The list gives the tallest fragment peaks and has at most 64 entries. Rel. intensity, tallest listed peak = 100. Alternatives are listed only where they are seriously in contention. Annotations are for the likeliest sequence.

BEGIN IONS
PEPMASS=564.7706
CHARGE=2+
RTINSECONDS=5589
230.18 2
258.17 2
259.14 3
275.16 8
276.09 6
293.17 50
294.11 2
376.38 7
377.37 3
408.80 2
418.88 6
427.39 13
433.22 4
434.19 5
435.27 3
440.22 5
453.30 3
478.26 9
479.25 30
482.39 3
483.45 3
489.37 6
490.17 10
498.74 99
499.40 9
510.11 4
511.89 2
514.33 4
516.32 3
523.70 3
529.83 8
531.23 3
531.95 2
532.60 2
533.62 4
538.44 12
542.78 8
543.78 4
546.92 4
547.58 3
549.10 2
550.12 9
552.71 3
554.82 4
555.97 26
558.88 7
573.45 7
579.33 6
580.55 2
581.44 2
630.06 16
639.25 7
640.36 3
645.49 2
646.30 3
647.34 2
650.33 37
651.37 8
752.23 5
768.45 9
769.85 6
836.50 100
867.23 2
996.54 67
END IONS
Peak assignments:
275.16 y2-H2O
293.17 y2
478.26 b2
479.25 y3
550.12 y4
555.97 parent-H2O^2
579.33 b3
650.33 b4
836.50 b5
996.54 b6
First choice: (tmt)-TFTAWC(cam)N (prob. 95%)
PTMs: a TMT 6/10/11-plex tag on the N-terminus and carbamidomethylation on C6 | Elemental formula: C48[13C]4H74N11[15N]O14S | Precursor mass error: -0.6 ppm | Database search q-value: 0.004 | Observed mass: 1127.527 Da | Residues the ladder does not order: T1-F2

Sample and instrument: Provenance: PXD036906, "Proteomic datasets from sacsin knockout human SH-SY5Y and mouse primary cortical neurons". The sample is from Mus musculus. Proteins were subjected to digestion with trypsin. Fragmentation = CID. MS2 resolution: low (0.5 m/z tolerance).